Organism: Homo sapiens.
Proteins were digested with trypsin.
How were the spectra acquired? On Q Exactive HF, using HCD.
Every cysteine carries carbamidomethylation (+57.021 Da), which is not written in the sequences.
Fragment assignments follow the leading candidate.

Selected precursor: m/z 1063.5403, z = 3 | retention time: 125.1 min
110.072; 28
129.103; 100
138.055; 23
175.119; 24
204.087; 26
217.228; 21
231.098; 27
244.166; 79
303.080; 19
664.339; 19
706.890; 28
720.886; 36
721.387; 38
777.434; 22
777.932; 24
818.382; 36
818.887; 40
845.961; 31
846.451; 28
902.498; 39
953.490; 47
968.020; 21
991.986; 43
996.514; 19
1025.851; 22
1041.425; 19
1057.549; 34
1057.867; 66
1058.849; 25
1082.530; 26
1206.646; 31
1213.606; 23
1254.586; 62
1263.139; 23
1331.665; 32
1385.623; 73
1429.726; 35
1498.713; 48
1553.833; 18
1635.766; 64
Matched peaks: y1 175.119, y8 953.490, y9 1082.530, y11 1254.586, y12 1385.623, y13 1498.713, y14 1635.766, y14^2 818.382, y17^2 991.986, y22^2 1263.139, y23^2 1331.665, y25^2 1429.726, b6 664.339, b11 1206.646, b13^2 720.886, b14 1553.833, b14^2 777.434, b15^2 845.961, b16^2 902.498, b17^2 968.020, b18^2 996.514, prec-18^3 1057.549, prec-17^3 1057.867, immonium H 110.072, b13^2 iso1 721.387, b14^2 iso1 777.932, y14^2 iso1 818.887
Peptide call: N[Deamidated]SKPVHTTILNPHIHLMGDESACIAYIR (0.85)
Modifications: deamidation on N1
Chemical formula: C139H222N40O42S2
Precursor mass error: +2.6 ppm
Matched intensity: 69%
Organism: Homo sapiens
Order not fixed by the main ion series: N1-K3, P4-V5, T7-N11, P12-H13, S21-I27